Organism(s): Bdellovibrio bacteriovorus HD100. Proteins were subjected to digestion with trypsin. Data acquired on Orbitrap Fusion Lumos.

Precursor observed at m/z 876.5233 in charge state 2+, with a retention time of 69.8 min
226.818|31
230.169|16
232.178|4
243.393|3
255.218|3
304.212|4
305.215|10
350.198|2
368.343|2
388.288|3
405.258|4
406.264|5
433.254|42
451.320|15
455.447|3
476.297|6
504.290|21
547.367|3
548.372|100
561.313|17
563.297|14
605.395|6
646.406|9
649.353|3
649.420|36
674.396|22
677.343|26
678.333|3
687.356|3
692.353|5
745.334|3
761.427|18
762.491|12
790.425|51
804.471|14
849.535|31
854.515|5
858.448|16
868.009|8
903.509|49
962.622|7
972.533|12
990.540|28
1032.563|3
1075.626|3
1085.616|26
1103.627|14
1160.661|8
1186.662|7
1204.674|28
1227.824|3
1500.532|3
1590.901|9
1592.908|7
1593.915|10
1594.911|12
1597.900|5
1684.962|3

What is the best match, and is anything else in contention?
[TMTpro]-EENLISITPK[TMTpro]
Probability correct: 0.99

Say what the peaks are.
y1 451.320, y2 548.372, y3 649.420, y5 849.535, y6 962.622, b2 563.297, b3 677.343, b4 790.425, b5 903.509, b6 990.540, b7 1103.627, b8 1204.674, b6-18 972.533, b7-18 1085.616, b8-18 1186.662, a1 406.264, a3 649.353, a7 1075.626, parent-17^2+ 868.009, whole tag 305.215

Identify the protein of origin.
ABC-type transport system involved in gliding motility (gldG, Q6MP41), residues 459 to 468.

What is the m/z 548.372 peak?
The m/z 548.372 peak is y2, meaning the last 2 residues (PK), charge 1+.

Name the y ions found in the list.
y1, y2, y3, y5 and y6.